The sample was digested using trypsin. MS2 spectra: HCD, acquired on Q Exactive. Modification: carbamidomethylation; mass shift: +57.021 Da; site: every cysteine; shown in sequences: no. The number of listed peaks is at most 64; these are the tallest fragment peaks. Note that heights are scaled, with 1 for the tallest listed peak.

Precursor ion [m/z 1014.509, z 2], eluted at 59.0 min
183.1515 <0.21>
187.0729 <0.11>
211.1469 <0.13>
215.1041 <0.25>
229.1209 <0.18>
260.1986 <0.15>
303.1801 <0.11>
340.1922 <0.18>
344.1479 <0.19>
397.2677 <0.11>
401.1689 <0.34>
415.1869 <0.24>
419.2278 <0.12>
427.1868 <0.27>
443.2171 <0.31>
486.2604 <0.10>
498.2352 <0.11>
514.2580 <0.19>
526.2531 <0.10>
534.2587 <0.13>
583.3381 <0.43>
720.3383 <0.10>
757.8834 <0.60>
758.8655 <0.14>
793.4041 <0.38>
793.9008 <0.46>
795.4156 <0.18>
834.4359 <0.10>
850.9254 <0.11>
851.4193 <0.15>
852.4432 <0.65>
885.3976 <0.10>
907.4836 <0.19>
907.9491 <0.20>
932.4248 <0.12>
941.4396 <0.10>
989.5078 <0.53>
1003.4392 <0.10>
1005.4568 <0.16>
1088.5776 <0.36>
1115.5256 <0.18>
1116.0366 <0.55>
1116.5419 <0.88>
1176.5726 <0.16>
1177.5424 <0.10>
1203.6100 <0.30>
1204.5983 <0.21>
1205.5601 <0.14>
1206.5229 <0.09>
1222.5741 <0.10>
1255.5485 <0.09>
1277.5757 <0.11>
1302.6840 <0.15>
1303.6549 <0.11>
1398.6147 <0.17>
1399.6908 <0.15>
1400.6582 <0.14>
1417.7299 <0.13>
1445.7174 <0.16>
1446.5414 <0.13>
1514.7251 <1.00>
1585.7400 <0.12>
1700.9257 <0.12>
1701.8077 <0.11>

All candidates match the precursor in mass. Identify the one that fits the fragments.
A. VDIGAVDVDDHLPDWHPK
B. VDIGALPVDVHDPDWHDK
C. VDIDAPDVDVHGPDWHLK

Candidate C, VDIDAPDVDVHGPDWHLK. Looking at matched b and y ions, we get 2 for A, 2 for B and 16 for C.

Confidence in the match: almost certain
Assigned peaks:
  187.0729 int(DA)
  215.1041 b2
  229.1209 int(DI)
  260.1986 y2
  344.1479 int(DID)
  397.2677 y3
  415.1869 int(DIDA)
  427.1868 int(PDVD)
  443.2171 b4
  486.2604 a5
  514.2580 b5
  526.2531 int(PDVDV)
  583.3381 y4
  757.8834 y13²⁺
  793.4041 y14²⁺
  793.9008 y14²⁺ iso1
  795.4156 y6
  834.4359 y7-H2O
  850.9254 y15²⁺
  852.4432 y7
  932.4248 b17-H2O²⁺
  941.4396 b17²⁺
  989.5078 y8
  1088.5776 y9
  1176.5726 b11
  1203.6100 y10
  1302.6840 y11
  1399.6908 y12-H2O
  1400.6582 y12-NH3
  1514.7251 y13